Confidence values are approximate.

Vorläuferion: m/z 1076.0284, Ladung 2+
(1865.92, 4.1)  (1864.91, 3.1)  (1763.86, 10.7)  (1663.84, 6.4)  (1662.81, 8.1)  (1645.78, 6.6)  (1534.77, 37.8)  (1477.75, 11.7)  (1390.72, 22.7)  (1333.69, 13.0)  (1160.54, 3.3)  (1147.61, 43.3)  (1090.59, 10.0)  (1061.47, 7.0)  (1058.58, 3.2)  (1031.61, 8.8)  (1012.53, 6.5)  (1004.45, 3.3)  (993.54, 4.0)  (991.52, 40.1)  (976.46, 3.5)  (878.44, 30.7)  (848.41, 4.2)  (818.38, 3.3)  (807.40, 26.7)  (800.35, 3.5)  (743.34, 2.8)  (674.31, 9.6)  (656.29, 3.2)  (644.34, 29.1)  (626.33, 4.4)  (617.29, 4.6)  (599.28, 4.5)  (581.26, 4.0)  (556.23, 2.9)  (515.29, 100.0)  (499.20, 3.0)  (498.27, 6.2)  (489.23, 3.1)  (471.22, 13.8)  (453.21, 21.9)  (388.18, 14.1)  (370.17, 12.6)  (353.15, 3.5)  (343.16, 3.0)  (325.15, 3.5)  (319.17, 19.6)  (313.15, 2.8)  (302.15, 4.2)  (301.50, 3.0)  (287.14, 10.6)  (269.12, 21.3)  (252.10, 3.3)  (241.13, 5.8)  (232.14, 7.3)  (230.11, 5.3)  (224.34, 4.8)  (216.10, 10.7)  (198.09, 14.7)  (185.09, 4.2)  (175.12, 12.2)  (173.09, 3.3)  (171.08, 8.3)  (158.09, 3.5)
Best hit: [Carbamidomethyl]-ASATTQGSGWGVLAYEPVSGR
Conf.: 0.65
Observed mass: 2150.042 Da
Assigned peaks: 158.09 y1-NH3, 173.09 internal-AT, 175.12 y1, 198.09 b2-H2O, 216.10 b2, 230.11 internal-TQ, 232.14 y2, 269.12 b3-H2O, 287.14 b3, 302.15 y3-NH3, 319.17 y3, 370.17 b4-H2O, 388.18 b4, 471.22 b5-H2O, 489.23 b5, 498.27 y5-NH3, 515.29 y5, 599.28 b6-H2O, 617.29 b6, 626.33 y6-H2O, 644.34 y6, 674.31 b7, 743.34 b8-H2O, 800.35 b9-H2O, 807.40 y7, 878.44 y8, 976.46 a10, 991.52 y9, 1004.45 b10, 1061.47 b11, 1090.59 y10, 1147.61 y11, 1160.54 b12, 1333.69 y12, 1390.72 y13, 1477.75 y14, 1534.77 y15, 1864.91 y18, 1865.92 y18 isotope

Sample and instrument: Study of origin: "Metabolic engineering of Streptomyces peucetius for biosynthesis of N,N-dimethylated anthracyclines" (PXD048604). The material is from Streptomyces peucetius subsp. caesius. The sample was digested using trypsin. Acquisition: HCD on Q Exactive HF.